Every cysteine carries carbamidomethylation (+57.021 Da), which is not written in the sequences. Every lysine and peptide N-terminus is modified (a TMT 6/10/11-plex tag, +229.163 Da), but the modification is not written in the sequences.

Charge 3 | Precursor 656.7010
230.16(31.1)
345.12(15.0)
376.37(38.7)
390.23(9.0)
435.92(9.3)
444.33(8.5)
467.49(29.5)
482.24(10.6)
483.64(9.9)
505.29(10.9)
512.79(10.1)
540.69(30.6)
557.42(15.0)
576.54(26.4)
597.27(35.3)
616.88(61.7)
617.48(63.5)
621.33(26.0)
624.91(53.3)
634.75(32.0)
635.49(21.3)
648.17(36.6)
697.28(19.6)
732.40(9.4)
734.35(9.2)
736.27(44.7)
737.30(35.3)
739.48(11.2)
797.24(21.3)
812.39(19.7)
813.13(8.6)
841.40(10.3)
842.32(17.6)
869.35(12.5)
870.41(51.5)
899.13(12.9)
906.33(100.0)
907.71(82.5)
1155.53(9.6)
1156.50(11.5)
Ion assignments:
ion	m/z
b1	345.12
y1	376.37
y4++	467.49
y2	505.29
y3	576.54
y7++	616.88
b3	621.33
b8++	697.28
b9++	732.40
b4	736.27
b10++	797.24
y10++	812.39
b6	906.33
Top hit: DFEDAVEKAEK, 99%
Mods: only the fixed ones
Monoisotopic mass: 1967.0820 Da
Precursor error: -0.4 ppm
Intensity explained: 39%
Protein: Bifunctional aldehyde-alcohol dehydrogenase AdhE (adhE, P0A9Q8)
Position in protein: 348-358
Species: Escherichia coli
Observed mass: 1967.081 Da

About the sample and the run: Source species: Escherichia coli. Experimental condition: strain: K-12 ΔrseA ΔrseP (KK377); material: cells; extract: membrane fraction; medium: L broth with 0.4% glucose, 1 mM IPTG, 1 mM cAMP; time: mid-log phase; method: TMT 6-plex, SPS-MS3, Orbitrap Fusion Lumos, CID ion trap MS2; tmt channels: RseP wild type and RseP(E23Q) mutant, 3 replicates each. Cleaved with trypsin. Fragment m/z values are accurate only to about 0.5.